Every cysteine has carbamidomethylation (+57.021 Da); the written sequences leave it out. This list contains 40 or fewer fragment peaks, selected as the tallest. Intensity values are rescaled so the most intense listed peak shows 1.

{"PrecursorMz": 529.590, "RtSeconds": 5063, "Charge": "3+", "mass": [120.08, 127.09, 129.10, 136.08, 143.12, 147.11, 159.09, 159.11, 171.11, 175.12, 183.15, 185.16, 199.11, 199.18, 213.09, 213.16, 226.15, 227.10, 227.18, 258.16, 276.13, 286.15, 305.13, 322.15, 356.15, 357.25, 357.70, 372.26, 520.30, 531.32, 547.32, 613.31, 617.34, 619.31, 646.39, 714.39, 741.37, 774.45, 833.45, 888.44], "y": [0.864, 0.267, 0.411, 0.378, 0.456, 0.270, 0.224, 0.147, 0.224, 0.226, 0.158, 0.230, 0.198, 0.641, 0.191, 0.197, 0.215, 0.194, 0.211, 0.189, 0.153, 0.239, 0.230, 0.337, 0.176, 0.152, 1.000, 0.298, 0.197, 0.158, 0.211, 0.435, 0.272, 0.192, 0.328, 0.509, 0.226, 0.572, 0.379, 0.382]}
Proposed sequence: WYPEEYEFAPKK
How sure: 90%
PTMs: none; Chemical formula: C78H103N15O21; Calculated mass: 1585.7453 Da; Backbone bonds with an ion: 3 of 11; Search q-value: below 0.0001; Stretches of unproven order: W1-Y2, P3-A9, P10-K11
Annotated peaks: imm. F 120.08, y1-H2O 129.10, imm. Y 136.08, a2 322.15, y3 372.26, y1 147.11, imm. W 159.09, y10++ 619.31, internal-PEE 356.15

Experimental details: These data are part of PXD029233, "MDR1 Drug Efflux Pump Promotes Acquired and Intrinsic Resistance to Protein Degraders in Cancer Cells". Sample from Homo sapiens. Sample conditions: strain: SUM159; material: cancer cells; resistance: MZ1-resistant; extract: total proteome. The digest was prepared with trypsin. Fragmentation was carried out by HCD.